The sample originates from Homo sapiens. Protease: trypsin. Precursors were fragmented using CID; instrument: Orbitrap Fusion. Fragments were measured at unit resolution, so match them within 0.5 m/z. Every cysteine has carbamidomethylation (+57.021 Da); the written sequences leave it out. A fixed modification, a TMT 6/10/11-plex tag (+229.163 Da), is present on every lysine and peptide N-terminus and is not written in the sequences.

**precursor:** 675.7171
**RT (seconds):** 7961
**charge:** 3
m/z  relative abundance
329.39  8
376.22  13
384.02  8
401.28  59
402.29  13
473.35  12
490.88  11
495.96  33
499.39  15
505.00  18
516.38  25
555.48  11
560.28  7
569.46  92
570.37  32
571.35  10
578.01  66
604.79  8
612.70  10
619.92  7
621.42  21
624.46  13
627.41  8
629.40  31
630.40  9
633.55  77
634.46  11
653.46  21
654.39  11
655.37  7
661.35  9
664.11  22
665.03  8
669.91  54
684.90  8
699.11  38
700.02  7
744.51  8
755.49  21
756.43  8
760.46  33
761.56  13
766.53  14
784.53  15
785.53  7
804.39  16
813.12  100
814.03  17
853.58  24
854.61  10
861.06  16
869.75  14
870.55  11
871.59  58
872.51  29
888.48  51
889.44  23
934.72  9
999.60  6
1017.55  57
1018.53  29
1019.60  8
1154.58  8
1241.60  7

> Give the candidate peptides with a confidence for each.
VAVATLSHEQMIDLLR - 99%

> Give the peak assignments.
b13 2+ at 813.12; b9 2+ at 569.46; b10 2+ at 633.55; y9 2+ at 578.01; y3 at 401.28; b7 at 871.59; y8 at 1017.55; precursor-H2O 3+ at 669.91; y7 at 888.48; b11 2+ at 699.11; y6 at 760.46; b8-H2O 2+ at 495.96; y5 at 629.40; b7 isotope at 872.51; y8 isotope at 1018.53; y4 at 516.38; b7-H2O at 853.58; y7 isotope at 889.44; b5-H2O at 653.46; y10 2+ at 621.42; b8 2+ at 505.00; b3 at 499.39; b6 at 784.53; b14 2+ at 869.75; b6-H2O at 766.53; y6 isotope at 761.56; y3 isotope at 402.29; b10-H2O 2+ at 624.46; b5-H2O isotope at 654.39; b7-H2O isotope at 854.61; y5 isotope at 630.40; y9 at 1154.58; b1 at 329.39; b6 isotope at 785.53; y10 at 1241.60; y8-H2O at 999.60

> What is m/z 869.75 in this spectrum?
m/z 869.75: b14 2+, the first 14 residues (VAVATLSHEQMIDL), charge 2+.